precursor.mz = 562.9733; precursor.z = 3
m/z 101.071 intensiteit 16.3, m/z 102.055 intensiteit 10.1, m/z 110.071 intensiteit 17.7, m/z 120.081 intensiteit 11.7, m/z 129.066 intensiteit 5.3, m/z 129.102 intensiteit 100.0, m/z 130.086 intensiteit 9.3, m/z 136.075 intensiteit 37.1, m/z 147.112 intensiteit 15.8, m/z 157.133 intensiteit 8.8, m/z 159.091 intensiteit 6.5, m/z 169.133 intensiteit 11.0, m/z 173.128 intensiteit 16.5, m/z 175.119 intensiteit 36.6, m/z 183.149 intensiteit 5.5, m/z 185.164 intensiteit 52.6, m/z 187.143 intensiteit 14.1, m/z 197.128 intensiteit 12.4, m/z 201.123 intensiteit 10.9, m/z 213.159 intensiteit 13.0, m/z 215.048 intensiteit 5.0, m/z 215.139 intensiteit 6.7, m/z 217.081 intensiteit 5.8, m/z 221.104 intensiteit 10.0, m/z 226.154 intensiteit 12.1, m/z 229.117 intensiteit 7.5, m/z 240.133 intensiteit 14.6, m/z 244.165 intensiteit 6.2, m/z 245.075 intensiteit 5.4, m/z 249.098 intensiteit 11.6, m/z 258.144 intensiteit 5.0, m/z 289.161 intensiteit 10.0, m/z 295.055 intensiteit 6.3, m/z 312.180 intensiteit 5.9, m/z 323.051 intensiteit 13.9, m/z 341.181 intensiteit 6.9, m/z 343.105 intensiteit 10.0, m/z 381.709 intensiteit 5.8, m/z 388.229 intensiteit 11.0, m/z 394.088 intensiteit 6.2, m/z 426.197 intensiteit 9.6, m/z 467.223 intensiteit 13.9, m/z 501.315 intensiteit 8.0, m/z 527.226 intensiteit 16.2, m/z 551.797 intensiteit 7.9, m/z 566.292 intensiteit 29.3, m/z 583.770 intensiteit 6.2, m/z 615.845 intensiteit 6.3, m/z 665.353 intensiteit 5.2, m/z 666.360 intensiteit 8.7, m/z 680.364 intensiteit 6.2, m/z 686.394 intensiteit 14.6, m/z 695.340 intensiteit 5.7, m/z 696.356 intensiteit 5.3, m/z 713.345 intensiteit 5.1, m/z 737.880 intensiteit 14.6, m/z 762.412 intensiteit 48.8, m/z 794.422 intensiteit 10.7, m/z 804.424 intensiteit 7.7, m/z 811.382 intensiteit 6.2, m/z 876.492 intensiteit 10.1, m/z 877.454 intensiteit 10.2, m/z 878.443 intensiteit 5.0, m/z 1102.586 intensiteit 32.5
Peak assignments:
- 175.12: y1 +R
- 467.22: y3 +YE
- 566.29: y4 +V
- 762.41: y6 +PV
- 381.71: y6^2+
- 1102.59: y9 +PKD
- 551.80: y9^2+
- 615.85: y10^2+ +K
- 680.36: y11^2+ +E
- 737.88: y12^2+ +D
- 794.42: y13^2+ +L
- 213.16: b2 +VL
- 185.16: a2
- 341.18: internal-PKD
- 102.06: immonium E
- 136.08: immonium Y
Candidates, best first:
1) VLDEKPKDPVVYER | secure
PTMs: none | Share of listed intensity explained: 38% | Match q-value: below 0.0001 | Measured neutral mass: 1685.898 Da

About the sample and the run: Sample organism: Drosophila melanogaster. Digested with trypsin. The mass spectrometer used was Q Exactive, with HCD as the fragmentation method.